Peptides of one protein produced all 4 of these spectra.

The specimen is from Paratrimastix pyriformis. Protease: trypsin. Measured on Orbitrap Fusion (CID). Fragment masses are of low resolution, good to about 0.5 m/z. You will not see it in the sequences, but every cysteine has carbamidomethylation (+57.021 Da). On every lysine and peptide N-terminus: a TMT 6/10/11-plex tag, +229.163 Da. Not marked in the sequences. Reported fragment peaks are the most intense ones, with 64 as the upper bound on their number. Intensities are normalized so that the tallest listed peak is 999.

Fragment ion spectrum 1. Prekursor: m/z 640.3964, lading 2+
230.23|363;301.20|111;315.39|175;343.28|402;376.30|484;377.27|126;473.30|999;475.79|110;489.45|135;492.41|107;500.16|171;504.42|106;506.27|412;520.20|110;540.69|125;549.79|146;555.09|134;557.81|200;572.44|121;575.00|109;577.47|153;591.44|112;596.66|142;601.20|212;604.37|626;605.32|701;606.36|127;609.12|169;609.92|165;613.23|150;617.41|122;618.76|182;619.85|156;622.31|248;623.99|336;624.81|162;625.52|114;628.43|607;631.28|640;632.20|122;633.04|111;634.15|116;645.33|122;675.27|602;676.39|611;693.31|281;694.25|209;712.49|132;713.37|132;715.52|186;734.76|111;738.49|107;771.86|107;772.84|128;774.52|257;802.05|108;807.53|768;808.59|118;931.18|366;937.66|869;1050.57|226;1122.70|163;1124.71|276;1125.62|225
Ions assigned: y1 +K at 376.30 | y2 +P at 473.30 | y3 +M at 604.37 | y4 +A at 675.27 | y5 +V at 774.52 | y6 +Y at 937.66 | b1 +I at 343.28 | b2 +Y at 506.27 | b3 +V at 605.32 | b4 +A at 676.39 | b5 +M at 807.53 | a3 at 577.47 | precursor-H2O++ at 631.28 | y1 M+1 at 377.27 | b3 M+1 at 606.36 | b5 M+1 at 808.59
Top candidate: IYVAMPK
Assignment confidence: 99%

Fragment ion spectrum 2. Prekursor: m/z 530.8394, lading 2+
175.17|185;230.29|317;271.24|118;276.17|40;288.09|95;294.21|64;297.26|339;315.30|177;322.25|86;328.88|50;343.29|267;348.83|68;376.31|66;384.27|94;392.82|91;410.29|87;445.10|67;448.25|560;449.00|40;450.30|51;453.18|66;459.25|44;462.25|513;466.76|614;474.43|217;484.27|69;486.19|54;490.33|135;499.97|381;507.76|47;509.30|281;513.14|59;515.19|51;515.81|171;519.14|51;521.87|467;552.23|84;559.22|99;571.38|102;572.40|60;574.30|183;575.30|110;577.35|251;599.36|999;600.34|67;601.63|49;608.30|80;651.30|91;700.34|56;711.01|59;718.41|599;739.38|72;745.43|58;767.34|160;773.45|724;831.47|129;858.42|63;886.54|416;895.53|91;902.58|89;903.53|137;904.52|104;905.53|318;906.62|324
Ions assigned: y1 +R at 175.17 | y2 +L at 288.09 | y4 +PV at 484.27 | y5 +S at 571.38 | y6 +F at 718.41 | b1 +I at 343.29 | b2 +F at 490.33 | b3 +S at 577.35 | b5 +PV at 773.45 | b6 +L at 886.54 | y2-NH3 at 271.24 | y6-H2O at 700.34 | a1 at 315.30 | a2 at 462.25 | precursor-H2O++ at 521.87
Top candidate: IFSPVLR
Assignment confidence: 95%

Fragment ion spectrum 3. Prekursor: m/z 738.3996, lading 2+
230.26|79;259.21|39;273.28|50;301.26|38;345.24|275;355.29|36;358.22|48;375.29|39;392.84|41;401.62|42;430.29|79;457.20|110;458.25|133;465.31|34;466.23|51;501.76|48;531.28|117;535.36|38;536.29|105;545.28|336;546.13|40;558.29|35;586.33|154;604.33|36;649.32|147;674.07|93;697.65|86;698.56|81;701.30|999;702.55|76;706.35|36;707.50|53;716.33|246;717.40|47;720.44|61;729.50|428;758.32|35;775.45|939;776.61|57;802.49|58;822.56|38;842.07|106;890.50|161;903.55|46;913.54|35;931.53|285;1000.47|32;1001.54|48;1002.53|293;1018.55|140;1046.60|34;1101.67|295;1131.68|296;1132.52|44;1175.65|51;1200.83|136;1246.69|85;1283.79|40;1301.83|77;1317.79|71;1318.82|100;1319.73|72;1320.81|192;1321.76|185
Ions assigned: y3 +VTR at 375.29 | y5 +AV at 545.28 | y5++ at 273.28 | y7 +TE at 775.45 | y8 +D at 890.50 | y9 +Q at 1018.55 | y10 +L at 1131.68 | b1 +D at 345.24 | b2 +L at 458.25 | b3 +Q at 586.33 | b4 +D at 701.30 | b5 +T at 802.49 | b6 +E at 931.53 | b7 +A at 1002.53 | b8 +V at 1101.67 | b10 +VT at 1301.83 | y2-NH3 at 259.21 | y3-NH3 at 358.22 | y9-H2O at 1000.47 | y9-NH3 at 1001.54 | b6-H2O at 913.54 | b10-H2O at 1283.79 | a2 at 430.29 | a3 at 558.29 | a6 at 903.55 | precursor-H2O++ at 729.50 | y5 M+1 at 546.13 | y7 M+1 at 776.61 | y10 M+1 at 1132.52
Top candidate: DLQDTEAVVTR
Assignment confidence: 99%

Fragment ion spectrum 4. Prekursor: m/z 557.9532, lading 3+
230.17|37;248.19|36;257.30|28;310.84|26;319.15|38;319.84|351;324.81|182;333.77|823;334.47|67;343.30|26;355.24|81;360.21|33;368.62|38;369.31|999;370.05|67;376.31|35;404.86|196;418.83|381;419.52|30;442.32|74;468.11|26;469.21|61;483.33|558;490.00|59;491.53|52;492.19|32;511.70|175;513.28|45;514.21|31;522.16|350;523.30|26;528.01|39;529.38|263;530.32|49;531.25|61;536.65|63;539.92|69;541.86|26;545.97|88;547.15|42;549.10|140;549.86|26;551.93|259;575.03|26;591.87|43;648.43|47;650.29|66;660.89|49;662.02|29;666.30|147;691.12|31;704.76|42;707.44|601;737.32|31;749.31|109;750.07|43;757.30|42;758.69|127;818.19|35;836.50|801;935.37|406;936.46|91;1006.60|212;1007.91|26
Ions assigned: y4 at 650.29 | y5 +G at 707.44 | y7 +VE at 935.37 | y8 +A at 1006.60 | b1 +L at 343.30 | b2 +V at 442.32 | b3 +S at 529.38 | b4 +H at 666.30 | b4++ at 333.77 | b5 +A at 737.32 | b5++ at 369.31 | b7++ +VE at 483.33 | b8++ +G at 511.70 | b9++ +C at 591.87 | b11++ +WE at 749.31 | b4-H2O at 648.43 | b4-H2O++ at 324.81 | y6++ or b6++ at 418.83 | b6 or y6 at 836.50 | precursor-H2O+++ at 551.93 | b3 M+1 at 530.32 | y7 M+1 at 936.46
Top candidate: LVSHAVEGCWER
Assignment confidence: 99%

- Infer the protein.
  DNA polymerase (PAPYR_2300, A0ABQ8UT51).

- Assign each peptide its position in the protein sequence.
  IYVAMPK (158-164), LVSHAVEGCWER (274-285), IFSPVLR (991-997), DLQDTEAVVTR (1188-1198).

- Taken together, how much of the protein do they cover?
  3% of the sequence (37 out of 1203 residues).